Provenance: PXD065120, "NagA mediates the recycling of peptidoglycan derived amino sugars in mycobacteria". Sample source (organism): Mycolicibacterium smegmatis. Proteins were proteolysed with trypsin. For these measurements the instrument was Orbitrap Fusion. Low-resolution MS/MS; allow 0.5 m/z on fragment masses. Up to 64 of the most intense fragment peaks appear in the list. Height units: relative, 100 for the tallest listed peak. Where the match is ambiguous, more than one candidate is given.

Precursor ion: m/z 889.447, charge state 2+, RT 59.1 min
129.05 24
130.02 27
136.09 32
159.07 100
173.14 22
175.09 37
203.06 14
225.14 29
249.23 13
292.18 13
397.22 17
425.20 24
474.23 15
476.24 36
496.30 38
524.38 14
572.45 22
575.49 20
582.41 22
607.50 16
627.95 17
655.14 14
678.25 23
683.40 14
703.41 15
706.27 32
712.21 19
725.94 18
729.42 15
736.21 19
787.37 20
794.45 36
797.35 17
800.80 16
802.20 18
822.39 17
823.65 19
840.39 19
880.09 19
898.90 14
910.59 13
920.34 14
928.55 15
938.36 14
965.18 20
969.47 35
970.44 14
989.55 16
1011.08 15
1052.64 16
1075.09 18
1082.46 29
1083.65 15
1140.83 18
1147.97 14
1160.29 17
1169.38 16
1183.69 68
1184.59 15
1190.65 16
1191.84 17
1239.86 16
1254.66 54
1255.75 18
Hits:
* FGYGVATIEQHVSVDR - almost certain, 99%
Modified residues: none
Molecular formula: C79H120N22O25
Share of listed intensity explained: 41%
Cleavages seen: 10 of 15
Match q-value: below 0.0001
From protein: Enhanced intracellular survival protein (MSMEG_3513, A0QY29)
Residues: 129-144
Species: Mycolicibacterium smegmatis
Neutral mass: 1776.879 Da
Matched peaks: 175.09 -> y1 +R | 476.24 -> y4 +SVD | 840.39 -> y7 +QHV | 969.47 -> y8 +E | 1082.46 -> y9 +I | 1183.69 -> y10 +T | 1254.66 -> y11 +A | 627.95 -> y11(2+) | 706.27 -> y13(2+) +GV | 787.37 -> y14(2+) +Y | 425.20 -> b4 | 524.38 -> b5 +V | 938.36 -> b9 | 822.39 -> y7-H2O | 678.25 -> b7-H2O | 397.22 -> a4 | 496.30 -> a5 | 136.09 -> Y immonium | 970.44 -> y8 M+1 | 1083.65 -> y9 M+1 | 1184.59 -> y10 M+1 | 1255.75 -> y11 M+1